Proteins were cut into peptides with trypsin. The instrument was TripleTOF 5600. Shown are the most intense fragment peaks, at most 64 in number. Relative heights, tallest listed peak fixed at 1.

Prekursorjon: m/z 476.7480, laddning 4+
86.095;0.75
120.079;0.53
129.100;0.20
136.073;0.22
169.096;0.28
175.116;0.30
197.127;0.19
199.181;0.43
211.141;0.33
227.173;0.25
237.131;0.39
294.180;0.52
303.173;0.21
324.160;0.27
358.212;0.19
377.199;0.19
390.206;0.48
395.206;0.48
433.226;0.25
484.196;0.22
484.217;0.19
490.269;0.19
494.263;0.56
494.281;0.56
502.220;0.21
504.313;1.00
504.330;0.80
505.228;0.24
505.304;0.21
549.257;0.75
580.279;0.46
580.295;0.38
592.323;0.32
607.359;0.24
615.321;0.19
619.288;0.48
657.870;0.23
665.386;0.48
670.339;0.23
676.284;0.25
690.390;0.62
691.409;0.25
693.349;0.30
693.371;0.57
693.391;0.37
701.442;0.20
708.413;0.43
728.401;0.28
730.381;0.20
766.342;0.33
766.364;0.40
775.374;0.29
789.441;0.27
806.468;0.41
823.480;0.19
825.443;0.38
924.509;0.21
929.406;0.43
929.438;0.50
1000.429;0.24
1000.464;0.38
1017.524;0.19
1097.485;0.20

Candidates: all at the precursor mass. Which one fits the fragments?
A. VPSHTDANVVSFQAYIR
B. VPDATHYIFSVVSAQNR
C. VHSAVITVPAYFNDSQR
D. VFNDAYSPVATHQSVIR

C, peptide VHSAVITVPAYFNDSQR. Matched b and y ion counts: 2 for A, 2 for B, 16 for C and 1 for D.

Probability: 99%
Explained peaks:
y(1): 175.116
y(2): 303.173
y(3): 390.206
y(4): 505.228
y(5): 619.288
y(6): 766.342
y(7): 929.406
y(8): 1000.464
y(9): 1097.485
y(9)^2: 549.257
b(2): 237.131
b(3): 324.160
b(4): 395.206
b(5): 494.281
b(6): 607.359
b(7): 708.413
b(4)-H2O: 377.199
b(7)-H2O: 690.390
imm(L/I): 86.095
imm(F): 120.079
imm(Y): 136.073